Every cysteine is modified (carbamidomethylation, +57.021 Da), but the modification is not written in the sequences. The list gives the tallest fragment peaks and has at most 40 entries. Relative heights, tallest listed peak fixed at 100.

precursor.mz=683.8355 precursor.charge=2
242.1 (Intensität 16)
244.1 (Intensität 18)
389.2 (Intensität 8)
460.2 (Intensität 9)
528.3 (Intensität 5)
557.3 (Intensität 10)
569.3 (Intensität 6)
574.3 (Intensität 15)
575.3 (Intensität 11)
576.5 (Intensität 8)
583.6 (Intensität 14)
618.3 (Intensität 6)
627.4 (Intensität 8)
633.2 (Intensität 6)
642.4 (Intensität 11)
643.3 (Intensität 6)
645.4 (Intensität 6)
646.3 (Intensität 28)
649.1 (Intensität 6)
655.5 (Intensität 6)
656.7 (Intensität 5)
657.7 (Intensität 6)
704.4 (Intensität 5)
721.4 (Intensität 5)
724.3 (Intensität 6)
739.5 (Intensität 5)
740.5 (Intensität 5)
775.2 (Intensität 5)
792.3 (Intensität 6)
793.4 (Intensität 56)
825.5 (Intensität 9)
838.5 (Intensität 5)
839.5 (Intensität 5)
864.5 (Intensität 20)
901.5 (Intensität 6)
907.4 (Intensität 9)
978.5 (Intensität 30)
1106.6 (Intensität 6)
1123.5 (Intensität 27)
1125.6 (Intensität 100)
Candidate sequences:
* LQFNAFADTDPK	0.99
Calculated mass: 1365.6565 Da; Precursor error: -0.0 ppm; Cleavages seen: 9 of 11; Measured neutral mass: 1365.656 Da; Specificity: one end was not made by the enzyme; Residues whose order the peaks leave open: T9-D10, P11-K12
Fragment ions:
242.1 (Intensität 16) b2
244.1 (Intensität 18) y2
389.2 (Intensität 8) b3
460.2 (Intensität 9) y4
528.3 (Intensität 5) ?
557.3 (Intensität 10) b5-NH3 or y5-H2O
569.3 (Intensität 6) ?
574.3 (Intensität 15) b5
575.3 (Intensität 11) y5
576.5 (Intensität 8) ?
583.6 (Intensität 14) ?
618.3 (Intensität 6) y11-H2O^2
627.4 (Intensität 8) y11^2
633.2 (Intensität 6) ?
642.4 (Intensität 11) ?
643.3 (Intensität 6) ?
645.4 (Intensität 6) ?
646.3 (Intensität 28) y6
649.1 (Intensität 6) ?
655.5 (Intensität 6) ?
656.7 (Intensität 5) ?
657.7 (Intensität 6) ?
704.4 (Intensität 5) b6-NH3
721.4 (Intensität 5) b6
724.3 (Intensität 6) ?
739.5 (Intensität 5) ?
740.5 (Intensität 5) ?
775.2 (Intensität 5) ?
792.3 (Intensität 6) b7
793.4 (Intensität 56) y7
825.5 (Intensität 9) ?
838.5 (Intensität 5) ?
839.5 (Intensität 5) ?
864.5 (Intensität 20) y8
901.5 (Intensität 6) ?
907.4 (Intensität 9) b8
978.5 (Intensität 30) y9
1106.6 (Intensität 6) b10-NH3
1123.5 (Intensität 27) b10
1125.6 (Intensität 100) y10

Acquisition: The proteins had been digested by trypsin. Fragment tolerance: 0.5 m/z.